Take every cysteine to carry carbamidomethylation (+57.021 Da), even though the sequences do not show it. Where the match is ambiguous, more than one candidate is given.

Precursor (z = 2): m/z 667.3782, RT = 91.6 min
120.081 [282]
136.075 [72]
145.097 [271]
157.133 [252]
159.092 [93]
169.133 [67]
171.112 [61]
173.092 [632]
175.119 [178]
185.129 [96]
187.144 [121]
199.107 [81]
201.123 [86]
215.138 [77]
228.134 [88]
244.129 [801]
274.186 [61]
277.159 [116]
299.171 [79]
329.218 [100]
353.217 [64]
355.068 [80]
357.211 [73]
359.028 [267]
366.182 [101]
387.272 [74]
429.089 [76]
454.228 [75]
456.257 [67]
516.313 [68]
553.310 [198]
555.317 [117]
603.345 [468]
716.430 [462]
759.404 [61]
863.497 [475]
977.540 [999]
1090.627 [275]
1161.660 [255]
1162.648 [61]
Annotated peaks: 977.540 = y8; 244.129 = b3; 173.092 = b2; 863.497 = y7; 603.345 = y5; 716.430 = y6; 120.081 = immonium F; 1090.627 = y9; 145.097 = a2; 1161.660 = y10; 157.133 = AI-CO internal; 175.119 = y1; 329.218 = a4; 185.129 = AI internal; 228.134 = IN internal; 201.123 = IS internal; 299.171 = AIN internal; 454.228 = b5-NH3; 387.272 = y3; 357.211 = b4; 516.313 = y4; 274.186 = y2
Rank 1: TAAINFISELVR (prob. 99%)
Modifications: none
Formula: C60H100N16O18
Theoretical neutral mass: 1332.7402 Da
Error: +1.3 ppm
Bonds covered: 10 of 11
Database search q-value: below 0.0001
Order taken from the database: T1-A2

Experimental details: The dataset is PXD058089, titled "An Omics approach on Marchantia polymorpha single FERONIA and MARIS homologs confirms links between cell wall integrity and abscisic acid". This sample is of Marchantia polymorpha origin. The sample: run type: fraction series; material: thallus with rhizoids; pooled conditions: Tak-1, Tak-2, Mpfer-1, Mpmri-1; extract: strong cation exchange fractionation; fraction: SCX fraction 8. The peptides result from digestion with trypsin. Which instrument and fragmentation? Q Exactive Plus and HCD.